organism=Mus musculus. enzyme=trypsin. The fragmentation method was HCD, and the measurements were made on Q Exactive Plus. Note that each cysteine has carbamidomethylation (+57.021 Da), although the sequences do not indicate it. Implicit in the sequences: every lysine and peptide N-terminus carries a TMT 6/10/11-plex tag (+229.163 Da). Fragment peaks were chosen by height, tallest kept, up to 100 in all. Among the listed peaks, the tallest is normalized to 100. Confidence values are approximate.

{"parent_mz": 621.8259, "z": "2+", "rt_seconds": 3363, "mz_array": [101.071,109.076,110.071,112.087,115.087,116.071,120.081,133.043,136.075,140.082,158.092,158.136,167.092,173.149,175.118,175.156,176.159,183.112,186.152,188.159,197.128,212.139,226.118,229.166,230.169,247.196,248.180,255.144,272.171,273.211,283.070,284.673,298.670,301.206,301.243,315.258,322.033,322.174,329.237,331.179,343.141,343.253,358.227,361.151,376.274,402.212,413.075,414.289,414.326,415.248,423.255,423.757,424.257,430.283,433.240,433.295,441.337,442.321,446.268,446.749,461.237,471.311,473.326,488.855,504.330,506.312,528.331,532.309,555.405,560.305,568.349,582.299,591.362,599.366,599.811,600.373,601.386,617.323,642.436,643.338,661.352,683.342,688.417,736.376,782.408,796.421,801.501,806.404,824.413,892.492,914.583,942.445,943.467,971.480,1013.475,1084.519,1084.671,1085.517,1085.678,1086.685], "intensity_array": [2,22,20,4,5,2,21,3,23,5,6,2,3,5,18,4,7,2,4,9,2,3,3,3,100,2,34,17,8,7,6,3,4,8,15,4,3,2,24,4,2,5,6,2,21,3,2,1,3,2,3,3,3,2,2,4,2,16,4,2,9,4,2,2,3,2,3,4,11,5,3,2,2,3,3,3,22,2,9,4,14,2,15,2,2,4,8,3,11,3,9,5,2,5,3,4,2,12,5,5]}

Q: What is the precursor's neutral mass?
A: In daltons, 1241.637, from (m/z − 1.00728) × 2.

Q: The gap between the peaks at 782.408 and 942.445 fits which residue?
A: Delta = 160.037; match: cysteine (C) with carbamidomethylation (residue mass 160.031).

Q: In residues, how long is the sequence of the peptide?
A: Number of residues: 8.

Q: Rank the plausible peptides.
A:
  ACVTYFPR: 99%

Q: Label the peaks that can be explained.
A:
112.087	immonium R-NH3
120.081	immonium F
133.043	immonium C(cam)
136.075	immonium Y
158.092	y(1)-NH3
175.118	y(1)
230.169	cleaved tag
255.144	y(2)-NH3
272.171	y(2)
273.211	a(1)
301.206	b(1)
343.141	internal CVT-H2O
361.151	internal CVT
402.212	y(3)-NH3
433.240	a(2)
461.237	b(2)
532.309	a(3)
560.305	b(3)
582.299	y(4)
643.338	b(4)-H2O
661.352	b(4)
683.342	y(5)
782.408	y(6)
796.421	a(5)
806.404	b(5)-H2O
824.413	b(5)
942.445	y(7)
971.480	b(6)

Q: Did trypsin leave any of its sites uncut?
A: None.